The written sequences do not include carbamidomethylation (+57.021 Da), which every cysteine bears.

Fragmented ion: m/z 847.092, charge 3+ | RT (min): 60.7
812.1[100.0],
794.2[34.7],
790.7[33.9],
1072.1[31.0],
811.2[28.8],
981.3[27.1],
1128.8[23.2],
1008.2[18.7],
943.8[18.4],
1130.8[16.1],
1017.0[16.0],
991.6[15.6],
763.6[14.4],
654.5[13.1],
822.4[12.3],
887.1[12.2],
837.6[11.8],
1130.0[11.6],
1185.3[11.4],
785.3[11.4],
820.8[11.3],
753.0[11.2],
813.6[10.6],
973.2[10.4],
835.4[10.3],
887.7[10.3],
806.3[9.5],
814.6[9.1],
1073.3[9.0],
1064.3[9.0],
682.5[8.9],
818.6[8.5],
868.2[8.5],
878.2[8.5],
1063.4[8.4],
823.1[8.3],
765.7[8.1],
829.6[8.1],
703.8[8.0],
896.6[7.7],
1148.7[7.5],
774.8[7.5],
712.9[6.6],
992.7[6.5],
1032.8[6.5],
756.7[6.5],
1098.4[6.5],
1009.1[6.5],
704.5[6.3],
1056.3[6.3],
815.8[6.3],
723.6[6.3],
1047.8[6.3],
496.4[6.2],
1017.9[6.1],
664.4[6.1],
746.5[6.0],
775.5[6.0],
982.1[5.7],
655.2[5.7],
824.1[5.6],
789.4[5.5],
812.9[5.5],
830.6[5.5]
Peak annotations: y8 2+ = 496.4 | b6 = 654.5 | y18 3+ = 753.0 | b13 2+ = 774.8 | y19 3+ = 790.7 | y13 2+ = 822.4 | y14 2+ = 887.1 | b8 = 896.6 | y8 = 991.6 | y8 13C = 992.7 | y16 2+ = 1008.2 | y17 2+ = 1072.1 | y18 2+ = 1128.8 | y19 2+ = 1185.3
Rank 1: AVIIQELENQHLCPEQM(ox)LETK, confident, 99%
Modified residues: oxidation on M17
Elemental formula: C108H179N29O37S2
Monoisotopic mass: 2538.2458 Da
Share of listed intensity explained: 26%
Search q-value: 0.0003
Protein match: Thrombospondin type-1 domain-containing protein 7A (Thsd7a, Q69ZU6)
Organism: Mus musculus
Neutral mass: 2538.254 Da

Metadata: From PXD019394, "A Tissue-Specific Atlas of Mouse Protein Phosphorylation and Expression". The sample was taken from Mus musculus. Experimental condition: run type: fraction series; material: brain; extract: whole proteome, in-gel tryptic digest; fraction: 3. Enzymatic digestion was performed using trypsin. Fragmentation: CID; instrument: LTQ Orbitrap. Fragment m/z values are accurate only to about 0.5.